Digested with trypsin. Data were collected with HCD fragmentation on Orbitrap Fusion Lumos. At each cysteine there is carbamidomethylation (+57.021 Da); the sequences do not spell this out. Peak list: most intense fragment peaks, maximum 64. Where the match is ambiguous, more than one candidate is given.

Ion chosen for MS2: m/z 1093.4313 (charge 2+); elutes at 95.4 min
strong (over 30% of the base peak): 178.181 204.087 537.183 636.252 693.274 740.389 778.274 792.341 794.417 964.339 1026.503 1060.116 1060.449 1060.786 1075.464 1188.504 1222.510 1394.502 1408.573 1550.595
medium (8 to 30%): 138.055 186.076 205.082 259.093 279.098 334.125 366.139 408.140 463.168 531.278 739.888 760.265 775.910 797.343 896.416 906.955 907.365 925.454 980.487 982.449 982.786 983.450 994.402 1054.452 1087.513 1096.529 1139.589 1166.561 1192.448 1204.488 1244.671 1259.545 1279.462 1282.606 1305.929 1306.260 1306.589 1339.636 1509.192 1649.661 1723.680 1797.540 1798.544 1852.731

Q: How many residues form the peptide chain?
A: Residues: 20.

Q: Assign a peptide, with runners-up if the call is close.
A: DYEEVGVDSVEGEGEEEGEE
Estimated confidence: 99%

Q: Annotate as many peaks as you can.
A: 334.125: y3 +GEE, 463.168: y4 +E, 778.274: y7 +GEE, 964.339: y9 +GE, 1192.448: y11 +VE, 1394.502: y13 +DS, 1550.595: y15 +GV, 1649.661: y16 +V, 279.098: b2 +DY, 408.140: b3 +E, 537.183: b4 +E, 636.252: b5 +V, 693.274: b6 +G, 792.341: b7 +V, 907.365: b8 +D, 994.402: b9 +S, 1222.510: b11 +VE, 1408.573: b13 +GE, 1723.680: b16 +GEE, 1852.731: b17 +E, 259.093: y2-H2O, 760.265: y7-H2O, 1075.464: b10-H2O